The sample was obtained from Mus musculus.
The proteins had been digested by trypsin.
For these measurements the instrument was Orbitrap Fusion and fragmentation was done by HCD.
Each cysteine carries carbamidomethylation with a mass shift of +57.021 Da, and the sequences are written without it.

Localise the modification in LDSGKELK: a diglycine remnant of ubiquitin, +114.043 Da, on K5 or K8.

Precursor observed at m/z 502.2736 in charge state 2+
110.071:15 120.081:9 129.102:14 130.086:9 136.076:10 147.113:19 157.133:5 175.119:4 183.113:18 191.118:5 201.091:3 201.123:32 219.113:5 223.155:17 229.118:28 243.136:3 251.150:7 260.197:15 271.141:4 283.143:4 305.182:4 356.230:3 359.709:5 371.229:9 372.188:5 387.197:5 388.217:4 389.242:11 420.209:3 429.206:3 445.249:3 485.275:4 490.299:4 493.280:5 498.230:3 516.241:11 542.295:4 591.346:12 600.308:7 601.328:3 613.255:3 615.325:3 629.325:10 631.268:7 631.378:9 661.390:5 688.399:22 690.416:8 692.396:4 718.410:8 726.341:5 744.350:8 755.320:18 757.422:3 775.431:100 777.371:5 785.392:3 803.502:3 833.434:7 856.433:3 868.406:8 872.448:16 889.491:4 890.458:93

Modified at K5: LDSGK[+114.0429]ELK. Putting the modification on K5 matches y1 at 147.113, y2 at 260.197 and y3 at 389.242; putting it on K8 does not.

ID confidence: 99%
Peak annotations:
129.102 → y1-H2O
130.086 → y1-NH3
147.113 → y1
201.123 → a2
229.118 → b2
243.136 → internal EL
260.197 → y2
371.229 → y3-H2O
372.188 → internal K[+114.0429]E
387.197 → internal SGK[+114.0429]
388.217 → y6²⁺
389.242 → y3
429.206 → internal GK[+114.0429]E
485.275 → internal K[+114.0429]EL
516.241 → internal SGK[+114.0429]E
542.295 → internal GK[+114.0429]EL
631.378 → y4
688.399 → y5
726.341 → b6-H2O
744.350 → b6
757.422 → y6-H2O
775.431 → y6
872.448 → y7-H2O
890.458 → y7
Another precursor seems to contribute: HIGYDDSAK (2+, m/z 503.23): b2 251.150, y3 305.182, y4 420.209, y7 755.320, y8 868.406